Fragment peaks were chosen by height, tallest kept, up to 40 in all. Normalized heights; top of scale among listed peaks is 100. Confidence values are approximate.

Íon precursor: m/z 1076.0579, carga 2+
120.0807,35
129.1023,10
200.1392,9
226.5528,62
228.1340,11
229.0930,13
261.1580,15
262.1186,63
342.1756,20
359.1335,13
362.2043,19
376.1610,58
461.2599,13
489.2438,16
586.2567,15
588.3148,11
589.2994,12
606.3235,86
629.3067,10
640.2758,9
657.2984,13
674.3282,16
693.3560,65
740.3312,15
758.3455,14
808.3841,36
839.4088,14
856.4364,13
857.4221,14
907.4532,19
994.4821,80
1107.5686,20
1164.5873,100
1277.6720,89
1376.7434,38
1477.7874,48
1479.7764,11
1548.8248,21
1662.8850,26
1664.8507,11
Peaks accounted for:
- 120.0807: immonium F
- 129.1023: y1-H2O+
- 200.1392: int(NL-CO)
- 228.1340: int(NL)
- 229.0930: int(NN)
- 261.1580: y2+
- 262.1186: b2+
- 342.1756: int(NNL)
- 359.1335: b3-NH3+
- 362.2043: y3+
- 376.1610: b3+
- 489.2438: b4+
- 586.2567: b5-NH3+
- 588.3148: y5-H2O+
- 589.2994: y5-NH3+
- 606.3235: y5+
- 657.2984: b6-NH3+
- 674.3282: b6+
- 693.3560: y6+
- 758.3455: b7-NH3+
- 808.3841: y7+
- 856.4364: b8-H2O+
- 857.4221: b8-NH3+
- 907.4532: y8+
- 994.4821: y9+
- 1107.5686: y10+
- 1164.5873: y11+
- 1277.6720: y12+
- 1376.7434: y13+
- 1477.7874: y14+
- 1548.8248: y15+
Possible identities: {"FNNLNATVLGISVDSPFTNK": 0.99}
Share of listed intensity explained: 85% | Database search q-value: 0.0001 | Source protein: Peroxiredoxin (Ferpe_0763, H9UBI7) | Protein positions: 57-76 | Protein's organism: Fervidobacterium pennivorans

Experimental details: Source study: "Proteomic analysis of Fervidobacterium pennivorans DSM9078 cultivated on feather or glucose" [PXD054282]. The sample was prepared from Fervidobacterium pennivorans DSM 9078. The sample: strain: DSM 9078; genome: CP003260. The peptides result from digestion with trypsin. Instrument for these spectra: Orbitrap Exploris 480.